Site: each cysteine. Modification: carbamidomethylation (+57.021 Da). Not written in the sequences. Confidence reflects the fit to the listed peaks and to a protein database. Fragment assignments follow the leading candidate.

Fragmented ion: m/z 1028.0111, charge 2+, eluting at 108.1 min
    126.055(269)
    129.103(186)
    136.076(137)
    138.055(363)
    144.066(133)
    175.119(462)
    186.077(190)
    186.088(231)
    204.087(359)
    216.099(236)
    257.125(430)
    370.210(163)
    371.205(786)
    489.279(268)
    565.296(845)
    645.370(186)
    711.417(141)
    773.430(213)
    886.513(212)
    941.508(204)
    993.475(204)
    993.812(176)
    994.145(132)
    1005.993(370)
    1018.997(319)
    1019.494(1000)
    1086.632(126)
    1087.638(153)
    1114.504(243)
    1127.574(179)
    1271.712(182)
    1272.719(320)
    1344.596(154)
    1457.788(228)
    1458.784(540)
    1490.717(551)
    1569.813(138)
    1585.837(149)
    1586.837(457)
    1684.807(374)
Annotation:
y1: 175.119
b3: 371.205
y5: 565.296
b6: 711.417
b8: 941.508
precursor-H2O^2: 1018.997
precursor-NH3^2: 1019.494
y10: 1114.504
b10: 1127.574
y12: 1344.596
b13: 1490.717
y15: 1684.807
Plausible peptides:
- RVDNIITEGEFTDTTTSR 0.90
Modifications: none
Chemical formula: C85H139N25O34
Explained intensity: 44%
Residues whose order the peaks leave open: R1-D3, N4-I6, T7-E8, G9-E10, F11-D13, T14-S17
Probable co-eluting peptide: GQALVQGEGQTVIQGVGTGVR (2+), giving b2 186.088, b3 257.125, b4 370.210, y5 489.279, y7 645.370, y8 773.430, y9 886.513, y11 1086.632, y13 1271.712, y16 1585.837

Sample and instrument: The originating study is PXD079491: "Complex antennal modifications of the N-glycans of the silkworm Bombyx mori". Taxon: Bombyx mori. Sample details: extract: HILIC glycopeptide enrichment, trypsin in-solution digest. Protease used: trypsin. Mass spectrometer: Q Exactive HF. Fragmentation method: HCD.